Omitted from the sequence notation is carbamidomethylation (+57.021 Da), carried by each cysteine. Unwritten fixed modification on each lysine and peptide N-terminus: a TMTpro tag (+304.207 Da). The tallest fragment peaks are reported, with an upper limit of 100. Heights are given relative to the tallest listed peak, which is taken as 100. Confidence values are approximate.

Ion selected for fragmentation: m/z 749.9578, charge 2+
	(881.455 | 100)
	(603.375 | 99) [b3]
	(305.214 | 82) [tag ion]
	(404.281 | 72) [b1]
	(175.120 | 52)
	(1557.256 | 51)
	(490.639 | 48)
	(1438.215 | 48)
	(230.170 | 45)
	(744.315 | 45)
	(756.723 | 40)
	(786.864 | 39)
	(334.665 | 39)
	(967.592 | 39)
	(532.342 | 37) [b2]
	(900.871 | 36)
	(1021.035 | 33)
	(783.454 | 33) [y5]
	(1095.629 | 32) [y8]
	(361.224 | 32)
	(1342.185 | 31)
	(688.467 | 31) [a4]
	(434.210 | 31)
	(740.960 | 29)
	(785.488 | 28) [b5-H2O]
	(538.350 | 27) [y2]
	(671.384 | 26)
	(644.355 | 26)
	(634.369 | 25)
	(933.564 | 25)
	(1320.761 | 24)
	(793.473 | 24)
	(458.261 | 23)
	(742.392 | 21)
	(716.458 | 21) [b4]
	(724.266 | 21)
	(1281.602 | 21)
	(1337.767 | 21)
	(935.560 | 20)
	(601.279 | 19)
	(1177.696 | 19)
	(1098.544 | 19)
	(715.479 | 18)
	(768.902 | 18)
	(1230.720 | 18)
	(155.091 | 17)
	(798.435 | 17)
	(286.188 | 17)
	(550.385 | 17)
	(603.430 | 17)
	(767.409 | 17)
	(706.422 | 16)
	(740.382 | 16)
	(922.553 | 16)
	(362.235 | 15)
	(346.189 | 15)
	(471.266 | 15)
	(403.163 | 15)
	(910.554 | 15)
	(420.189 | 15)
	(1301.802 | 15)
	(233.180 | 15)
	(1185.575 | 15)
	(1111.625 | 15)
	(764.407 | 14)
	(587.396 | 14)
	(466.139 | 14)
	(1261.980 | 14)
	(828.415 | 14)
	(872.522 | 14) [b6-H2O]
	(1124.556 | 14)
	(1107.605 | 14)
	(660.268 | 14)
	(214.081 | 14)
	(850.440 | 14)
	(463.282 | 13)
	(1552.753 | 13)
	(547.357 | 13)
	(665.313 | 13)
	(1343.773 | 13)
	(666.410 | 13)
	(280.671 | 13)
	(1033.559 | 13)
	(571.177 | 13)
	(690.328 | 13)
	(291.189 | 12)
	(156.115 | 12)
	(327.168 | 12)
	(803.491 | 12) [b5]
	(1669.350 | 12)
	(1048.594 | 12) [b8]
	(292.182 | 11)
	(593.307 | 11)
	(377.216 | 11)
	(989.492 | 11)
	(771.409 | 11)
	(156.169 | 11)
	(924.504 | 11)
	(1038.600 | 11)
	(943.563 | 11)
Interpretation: VQALSSASK
Confidence in the match: 99%
Mass error: -0.1 ppm
Matched intensity: 21%
Bond coverage: 7 of 8
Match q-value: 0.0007
Protein: EF-hand domain-containing protein D1 (EFHD1, Q9BUP0)
Residues: 196-204
Taxon: Homo sapiens

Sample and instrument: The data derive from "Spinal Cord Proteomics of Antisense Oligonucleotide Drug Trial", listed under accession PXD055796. The specimen is from Homo sapiens. The sample: run type: fraction series; material: spinal cord tissue; extract: high-pH reversed-phase peptide fraction; fraction: 23. The proteins had been digested by trypsin. Recorded with HCD fragmentation (instrument: Orbitrap Astral).